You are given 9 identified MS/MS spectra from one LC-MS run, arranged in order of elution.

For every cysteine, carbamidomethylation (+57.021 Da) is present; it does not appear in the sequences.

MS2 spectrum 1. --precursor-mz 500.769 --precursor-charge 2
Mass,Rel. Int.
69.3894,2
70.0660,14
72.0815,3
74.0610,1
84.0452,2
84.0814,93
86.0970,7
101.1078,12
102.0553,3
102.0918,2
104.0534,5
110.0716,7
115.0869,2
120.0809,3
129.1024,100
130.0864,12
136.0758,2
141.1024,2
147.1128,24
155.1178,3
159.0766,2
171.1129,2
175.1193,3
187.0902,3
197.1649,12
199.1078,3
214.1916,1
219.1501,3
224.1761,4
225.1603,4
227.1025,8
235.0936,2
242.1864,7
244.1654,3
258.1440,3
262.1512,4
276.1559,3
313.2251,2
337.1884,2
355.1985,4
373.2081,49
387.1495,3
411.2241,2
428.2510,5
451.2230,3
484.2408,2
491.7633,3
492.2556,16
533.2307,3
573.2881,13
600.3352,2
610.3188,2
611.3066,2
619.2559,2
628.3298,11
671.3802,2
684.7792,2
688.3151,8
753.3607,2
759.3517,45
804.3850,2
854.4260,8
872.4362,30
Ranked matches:
* KLADAEPEK | confident, 99%
Calculated monoisotopic mass: 999.5237 Da
Bond coverage: 7 of 8
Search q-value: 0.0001
Assignments:
- 129.1024: y1-H2O
- 84.0814: K-NH3 immonium
- 373.2081: y3
- 759.3517: y7
- 872.4362: y8
- 147.1128: y1
- 492.2556: p-NH3(2+)
- 70.0660: P immonium
- 573.2881: y5
- 101.1078: a1
- 130.0864: y1-NH3
- 628.3298: b6
- 688.3151: y6
- 854.4260: b8
- 227.1025: internal EP
- 86.0970: L/I immonium
- 242.1864: b2
- 428.2510: b4
- 225.1603: b2-NH3
- 224.1761: b2-H2O
- 355.1985: y3-H2O
- 199.1078: internal EP-CO
- 276.1559: y2
- 387.1495: internal ADAE
- 258.1440: y2-H2O
- 102.0553: E immonium
- 491.7633: p-H2O(2+)
- 611.3066: b6-NH3
- 84.0452: E-H2O immonium
- 484.2408: y4-H2O
- 313.2251: b3
- 411.2241: b4-NH3
- 600.3352: a6
- 610.3188: b6-H2O
- 214.1916: a2

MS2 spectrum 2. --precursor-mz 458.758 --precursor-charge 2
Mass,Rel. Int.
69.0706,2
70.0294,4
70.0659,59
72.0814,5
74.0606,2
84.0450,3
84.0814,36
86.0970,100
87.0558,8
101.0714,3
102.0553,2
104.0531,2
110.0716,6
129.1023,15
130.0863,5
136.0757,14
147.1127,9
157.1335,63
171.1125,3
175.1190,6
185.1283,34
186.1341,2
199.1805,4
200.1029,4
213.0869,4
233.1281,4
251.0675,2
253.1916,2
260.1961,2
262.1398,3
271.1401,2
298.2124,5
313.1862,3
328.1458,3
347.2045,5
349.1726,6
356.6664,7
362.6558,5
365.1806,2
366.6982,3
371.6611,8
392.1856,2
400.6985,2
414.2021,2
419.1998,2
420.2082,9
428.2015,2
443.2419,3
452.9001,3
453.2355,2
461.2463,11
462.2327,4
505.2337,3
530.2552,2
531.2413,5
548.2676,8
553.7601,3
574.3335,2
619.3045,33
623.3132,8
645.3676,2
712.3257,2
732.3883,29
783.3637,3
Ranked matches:
* ALIAQASDK | confident, 99%
Calculated monoisotopic mass: 915.5025 Da
Bond coverage: 7 of 8
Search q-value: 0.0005
Assignments:
- 86.0970: L/I immonium
- 157.1335: a2
- 84.0814: K-NH3 immonium
- 185.1283: b2
- 619.3045: y6
- 732.3883: y7
- 129.1023: y1-H2O
- 147.1127: y1
- 420.2082: y4
- 548.2676: y5
- 349.1726: y3
- 531.2413: y5-NH3
- 298.2124: b3
- 130.0863: y1-NH3
- 200.1029: internal AQ
- 262.1398: y2
- 101.0714: Q immonium
- 313.1862: internal IAQ
- 84.0450: Q-NH3 immonium
- 366.6982: y7(2+)
- 530.2552: y5-H2O
- 271.1401: internal AQA
- 186.1341: b2 iso1

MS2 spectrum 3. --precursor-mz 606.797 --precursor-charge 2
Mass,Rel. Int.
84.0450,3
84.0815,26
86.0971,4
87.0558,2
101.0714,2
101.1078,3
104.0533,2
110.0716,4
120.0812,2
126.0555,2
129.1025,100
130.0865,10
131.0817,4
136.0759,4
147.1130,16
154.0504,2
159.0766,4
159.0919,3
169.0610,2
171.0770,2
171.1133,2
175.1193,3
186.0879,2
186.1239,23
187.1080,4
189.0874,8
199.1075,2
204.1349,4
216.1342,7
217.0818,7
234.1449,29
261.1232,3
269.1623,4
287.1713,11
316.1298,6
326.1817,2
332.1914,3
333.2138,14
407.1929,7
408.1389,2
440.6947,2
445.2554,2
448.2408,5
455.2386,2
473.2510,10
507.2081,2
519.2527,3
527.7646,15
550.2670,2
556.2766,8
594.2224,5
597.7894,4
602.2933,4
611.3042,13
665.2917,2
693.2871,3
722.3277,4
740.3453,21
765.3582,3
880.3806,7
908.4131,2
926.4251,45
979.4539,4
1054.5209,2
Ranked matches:
* TGKWEYDVSK | confident, 99%
Calculated monoisotopic mass: 1211.5823 Da
Bond coverage: 9 of 9
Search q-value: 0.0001
Assignments:
- 129.1025: y1-H2O
- 926.4251: y7
- 234.1449: y2
- 84.0815: K-NH3 immonium
- 186.1239: internal GK
- 740.3453: y6
- 147.1130: y1
- 527.7646: y8(2+)
- 333.2138: y3
- 611.3042: y5
- 287.1713: b3
- 130.0865: y1-NH3
- 473.2510: b4
- 556.2766: y9(2+)
- 880.3806: b7
- 216.1342: y2-H2O
- 316.1298: internal WE
- 594.2224: internal WEYD
- 448.2408: y4
- 597.7894: p-H2O(2+)
- 602.2933: b5
- 159.0766: b2
- 979.4539: b8
- 269.1623: b3-H2O
- 187.1080: internal VS
- 136.0759: Y immonium
- 131.0817: a2
- 519.2527: y8-NH3(2+)
- 84.0450: E-H2O immonium
- 159.0919: W immonium
- 765.3582: b6
- 101.1078: K immonium
- 1054.5209: y8
- 455.2386: b4-H2O
- 408.1389: internal EYD
- 908.4131: y7-H2O
- 507.2081: internal EYDV
- 440.6947: b7(2+)
- 445.2554: a4

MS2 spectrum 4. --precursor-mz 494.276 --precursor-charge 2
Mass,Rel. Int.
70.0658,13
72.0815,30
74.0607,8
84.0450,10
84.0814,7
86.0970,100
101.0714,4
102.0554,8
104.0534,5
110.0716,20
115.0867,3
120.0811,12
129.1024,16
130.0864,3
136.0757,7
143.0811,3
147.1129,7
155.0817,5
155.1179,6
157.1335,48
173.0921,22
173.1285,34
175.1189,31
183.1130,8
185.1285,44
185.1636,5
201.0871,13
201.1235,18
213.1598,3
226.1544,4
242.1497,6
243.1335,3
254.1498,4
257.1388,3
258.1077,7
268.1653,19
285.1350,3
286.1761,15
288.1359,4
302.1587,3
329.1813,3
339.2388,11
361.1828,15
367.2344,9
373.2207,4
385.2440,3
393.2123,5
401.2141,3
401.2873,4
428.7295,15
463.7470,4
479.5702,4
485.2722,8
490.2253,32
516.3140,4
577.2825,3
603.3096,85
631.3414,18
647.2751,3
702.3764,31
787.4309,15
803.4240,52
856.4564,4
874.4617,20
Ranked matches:
* LATVLEADR | confident, 99%
Calculated monoisotopic mass: 986.5397 Da
Bond coverage: 7 of 8
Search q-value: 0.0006
Assignments:
- 86.0970: L/I immonium
- 603.3096: y5
- 803.4240: y7
- 157.1335: a2
- 185.1285: b2
- 173.1285: internal TV-CO
- 490.2253: y4
- 175.1189: y1
- 702.3764: y6
- 72.0815: V immonium
- 173.0921: internal AT
- 874.4617: y8
- 268.1653: b3-H2O
- 201.1235: internal TV
- 361.1828: y3
- 286.1761: b3
- 428.7295: y8-H2O(2+)
- 201.0871: internal EA
- 84.0450: E-H2O immonium
- 367.2344: b4-H2O
- 183.1130: internal TV-H2O
- 74.0607: T immonium
- 485.2722: p-H2O(2+)
- 102.0554: E immonium
- 393.2123: y7-H2O(2+)
- 155.0817: internal AT-H2O
- 185.1636: internal VL-CO
- 856.4564: y8-H2O
- 302.1587: y5(2+)
- 385.2440: b4
- 213.1598: internal VL
- 243.1335: internal LE

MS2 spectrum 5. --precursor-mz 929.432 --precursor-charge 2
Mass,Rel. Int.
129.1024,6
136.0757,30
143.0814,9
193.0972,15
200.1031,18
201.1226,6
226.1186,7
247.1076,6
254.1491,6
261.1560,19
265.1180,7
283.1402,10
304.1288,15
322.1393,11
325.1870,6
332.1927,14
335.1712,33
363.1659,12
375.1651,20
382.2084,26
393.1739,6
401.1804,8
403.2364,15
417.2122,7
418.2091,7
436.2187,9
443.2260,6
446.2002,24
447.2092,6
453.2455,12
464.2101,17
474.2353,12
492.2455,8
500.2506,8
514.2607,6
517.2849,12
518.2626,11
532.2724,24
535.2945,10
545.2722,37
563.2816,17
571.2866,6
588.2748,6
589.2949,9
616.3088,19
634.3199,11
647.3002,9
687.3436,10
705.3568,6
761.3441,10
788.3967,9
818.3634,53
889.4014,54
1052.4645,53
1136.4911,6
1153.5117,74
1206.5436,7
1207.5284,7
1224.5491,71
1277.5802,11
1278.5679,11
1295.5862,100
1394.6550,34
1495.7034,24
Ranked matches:
* AAGYTVAATYAGNDEAANK | confident, 99%
Calculated monoisotopic mass: 1856.8541 Da
Bond coverage: 15 of 18
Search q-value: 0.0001
Assignments:
- 1295.5862: y13
- 1153.5117: y11
- 1224.5491: y12
- 889.4014: y9
- 818.3634: y8
- 1052.4645: y10
- 545.2722: b6-H2O
- 1394.6550: y14
- 335.1712: a4
- 136.0757: Y immonium
- 446.2002: b5-H2O
- 1495.7034: y15
- 532.2724: y5
- 616.3088: b7-H2O
- 261.1560: y2
- 200.1031: b3
- 464.2101: b5
- 563.2816: b6
- 304.1288: internal GYT-H2O
- 332.1927: y3
- 363.1659: b4
- 634.3199: b7
- 1278.5679: y13-NH3
- 322.1393: internal GYT
- 1277.5802: y13-H2O
- 687.3436: b8-H2O
- 761.3441: y7
- 143.0814: b2
- 647.3002: y6
- 436.2187: a5
- 788.3967: b9-H2O
- 1206.5436: y12-H2O
- 1207.5284: y12-NH3
- 265.1180: internal YT
- 514.2607: y5-H2O
- 201.1226: internal TV
- 129.1024: y1-H2O
- 1136.4911: y11-NH3
- 705.3568: b8
- 393.1739: internal AGYT
- 247.1076: internal YT-H2O

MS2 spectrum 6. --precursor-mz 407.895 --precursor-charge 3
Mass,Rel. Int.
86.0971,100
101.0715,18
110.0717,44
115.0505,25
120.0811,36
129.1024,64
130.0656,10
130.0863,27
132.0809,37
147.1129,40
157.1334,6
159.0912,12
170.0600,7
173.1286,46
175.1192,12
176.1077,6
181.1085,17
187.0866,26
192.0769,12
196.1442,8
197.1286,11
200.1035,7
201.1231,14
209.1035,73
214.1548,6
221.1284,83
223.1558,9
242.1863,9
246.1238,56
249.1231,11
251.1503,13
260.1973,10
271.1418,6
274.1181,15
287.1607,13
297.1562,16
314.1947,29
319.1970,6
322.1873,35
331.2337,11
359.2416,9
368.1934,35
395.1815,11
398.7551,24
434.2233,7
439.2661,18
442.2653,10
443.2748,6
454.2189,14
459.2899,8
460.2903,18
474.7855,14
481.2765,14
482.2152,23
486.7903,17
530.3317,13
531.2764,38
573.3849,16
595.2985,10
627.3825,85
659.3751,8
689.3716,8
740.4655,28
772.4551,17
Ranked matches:
* SWAHLPAQAIK | confident, 99%
Calculated monoisotopic mass: 1220.6666 Da
Bond coverage: 9 of 10
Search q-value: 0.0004
Assignments:
- 86.0971: L/I immonium
- 627.3825: y6
- 129.1024: y1-H2O
- 246.1238: a2
- 110.0717: H immonium
- 147.1129: y1
- 322.1873: internal AHL
- 368.1934: internal PAQA
- 314.1947: y6(2+)
- 740.4655: y7
- 130.0863: y1-NH3
- 482.2152: b4
- 439.2661: y8(2+)
- 101.0715: Q immonium
- 297.1562: internal PAQ
- 274.1181: b2
- 454.2189: a4
- 481.2765: internal PAQAI
- 474.7855: y9(2+)
- 530.3317: y5
- 159.0912: W immonium
- 331.2337: y3
- 395.1815: internal WAH
- 260.1973: y2
- 595.2985: b5
- 442.2653: y4-NH3
- 242.1863: y2-H2O
- 459.2899: y4
- 271.1418: internal AQA

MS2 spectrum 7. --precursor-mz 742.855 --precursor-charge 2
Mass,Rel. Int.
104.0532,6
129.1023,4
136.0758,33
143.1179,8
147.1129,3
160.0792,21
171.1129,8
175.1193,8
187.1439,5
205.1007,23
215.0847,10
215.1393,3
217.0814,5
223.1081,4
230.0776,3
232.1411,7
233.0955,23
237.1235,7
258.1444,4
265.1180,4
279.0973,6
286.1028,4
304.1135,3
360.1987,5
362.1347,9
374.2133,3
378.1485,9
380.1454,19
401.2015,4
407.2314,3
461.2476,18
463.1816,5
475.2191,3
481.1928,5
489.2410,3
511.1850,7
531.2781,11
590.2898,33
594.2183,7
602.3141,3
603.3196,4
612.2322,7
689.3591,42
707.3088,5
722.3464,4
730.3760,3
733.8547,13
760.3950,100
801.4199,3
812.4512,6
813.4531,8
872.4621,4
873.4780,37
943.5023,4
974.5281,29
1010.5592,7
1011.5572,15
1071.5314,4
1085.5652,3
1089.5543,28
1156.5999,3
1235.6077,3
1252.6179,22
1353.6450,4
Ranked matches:
* MTYDTIAVETQGR | confident, 99%
Calculated monoisotopic mass: 1483.6977 Da
Bond coverage: 11 of 12
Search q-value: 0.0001
Assignments:
- 760.3950: y7
- 689.3591: y6
- 873.4780: y8
- 136.0758: Y immonium
- 590.2898: y5
- 974.5281: y9
- 1089.5543: y10
- 233.0955: b2
- 205.1007: a2
- 1252.6179: y11
- 380.1454: internal TYD
- 461.2476: y4
- 733.8547: p-H2O(2+)
- 215.0847: b2-H2O
- 378.1485: b3-H2O
- 362.1347: internal TYD-H2O
- 175.1193: y1
- 511.1850: b4
- 594.2183: b5-H2O
- 232.1411: y2
- 612.2322: b5
- 237.1235: internal TY-CO
- 279.0973: internal YD
- 104.0532: M immonium
- 217.0814: internal DT
- 707.3088: b6-H2O
- 360.1987: y3
- 481.1928: internal TYDT
- 187.1439: internal TI-CO
- 265.1180: internal TY
- 401.2015: internal DTIA
- 215.1393: internal TI
Apparently also in the isolation window: GLSTDPTPIAPGETK, charge 2, m/z 742.38; its peaks: y1 147.1129, b2 171.1129, b3 258.1444, y5 531.2781, y6 602.3141, y8 812.4512, y10 1010.5592

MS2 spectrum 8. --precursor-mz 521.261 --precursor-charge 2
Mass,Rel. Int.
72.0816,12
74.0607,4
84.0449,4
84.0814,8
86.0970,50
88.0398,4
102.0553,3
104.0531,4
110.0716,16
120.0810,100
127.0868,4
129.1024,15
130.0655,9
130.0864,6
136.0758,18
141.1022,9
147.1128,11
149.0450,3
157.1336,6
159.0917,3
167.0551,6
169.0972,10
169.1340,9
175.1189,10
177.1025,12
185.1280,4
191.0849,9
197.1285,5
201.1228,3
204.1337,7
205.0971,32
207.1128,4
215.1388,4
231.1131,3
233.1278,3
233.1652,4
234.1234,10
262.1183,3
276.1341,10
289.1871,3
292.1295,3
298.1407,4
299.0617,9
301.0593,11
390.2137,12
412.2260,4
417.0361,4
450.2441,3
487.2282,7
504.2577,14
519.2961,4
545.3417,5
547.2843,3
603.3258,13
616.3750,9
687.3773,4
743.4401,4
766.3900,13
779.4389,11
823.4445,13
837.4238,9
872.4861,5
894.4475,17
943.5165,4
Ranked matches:
* FGAYVNWGK | confident, 99%
Calculated monoisotopic mass: 1040.5080 Da
Bond coverage: 8 of 8
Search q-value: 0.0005
Assignments:
- 120.0810: F immonium
- 205.0971: b2
- 136.0758: Y immonium
- 894.4475: y8
- 129.1024: y1-H2O
- 504.2577: y4
- 603.3258: y5
- 766.3900: y6
- 72.0816: V immonium
- 177.1025: a2
- 390.2137: y3
- 147.1128: y1
- 276.1341: b3
- 837.4238: y7
- 84.0814: K-NH3 immonium
- 204.1337: y2
- 487.2282: y4-NH3
- 130.0864: y1-NH3
- 159.0917: W immonium
- 292.1295: internal GAY

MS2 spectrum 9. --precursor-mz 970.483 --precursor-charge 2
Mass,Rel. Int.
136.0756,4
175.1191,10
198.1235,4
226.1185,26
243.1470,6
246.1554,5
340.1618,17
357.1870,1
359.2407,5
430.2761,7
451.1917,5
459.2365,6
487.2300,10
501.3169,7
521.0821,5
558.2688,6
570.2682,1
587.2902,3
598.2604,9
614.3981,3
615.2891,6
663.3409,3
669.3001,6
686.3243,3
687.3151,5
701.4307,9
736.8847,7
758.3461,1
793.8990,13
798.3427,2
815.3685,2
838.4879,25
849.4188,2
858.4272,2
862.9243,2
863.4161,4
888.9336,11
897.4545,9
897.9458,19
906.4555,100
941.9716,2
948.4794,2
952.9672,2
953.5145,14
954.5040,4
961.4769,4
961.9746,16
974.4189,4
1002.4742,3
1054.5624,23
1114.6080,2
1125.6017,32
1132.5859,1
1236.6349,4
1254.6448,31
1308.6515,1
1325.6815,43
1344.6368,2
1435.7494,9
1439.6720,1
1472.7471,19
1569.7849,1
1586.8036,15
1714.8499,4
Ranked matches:
* GAPQNFAEATDHSLAALAR | confident, 99%
Calculated monoisotopic mass: 1938.9548 Da
Bond coverage: 18 of 18
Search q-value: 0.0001
Assignments:
- 906.4555: y17(2+)
- 1325.6815: y13
- 1125.6017: y11
- 1254.6448: y12
- 226.1185: b3
- 838.4879: y8
- 1054.5624: y10
- 1472.7471: y14
- 897.9458: y17-NH3(2+)
- 340.1618: internal PQN
- 961.9746: p-NH3(2+)
- 1586.8036: y15
- 953.5145: y9
- 793.8990: y15(2+)
- 175.1191: y1
- 487.2300: internal PQNF
- 701.4307: y7
- 598.2604: b6-NH3
- 897.4545: y17-H2O(2+)
- 501.3169: y5
- 430.2761: y4
- 736.8847: y14(2+)
- 615.2891: b6
- 669.3001: b7-NH3
- 558.2688: internal PQNFA
- 359.2407: y3
- 451.1917: b5-NH3
- 246.1554: y2
- 1236.6349: y12-H2O
- 961.4769: p-H2O(2+)
- 198.1235: a3
- 1714.8499: y16
- 614.3981: y6
- 587.2902: a6
- 663.3409: y13(2+)
- 686.3243: b7
- 941.9716: y18(2+)
- 815.3685: b8
- 798.3427: b8-NH3
- 849.4188: y16-NH3(2+)
- 1308.6515: y13-NH3

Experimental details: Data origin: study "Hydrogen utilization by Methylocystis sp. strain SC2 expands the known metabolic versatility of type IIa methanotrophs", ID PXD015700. Sample: Methylocystis hydrogenophila. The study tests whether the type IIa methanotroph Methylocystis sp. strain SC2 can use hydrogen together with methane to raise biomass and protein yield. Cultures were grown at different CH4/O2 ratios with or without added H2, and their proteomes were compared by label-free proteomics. Conditions of this sample: strain: SC2; material: cells. The protease used was trypsin. The instrument was Q Exactive.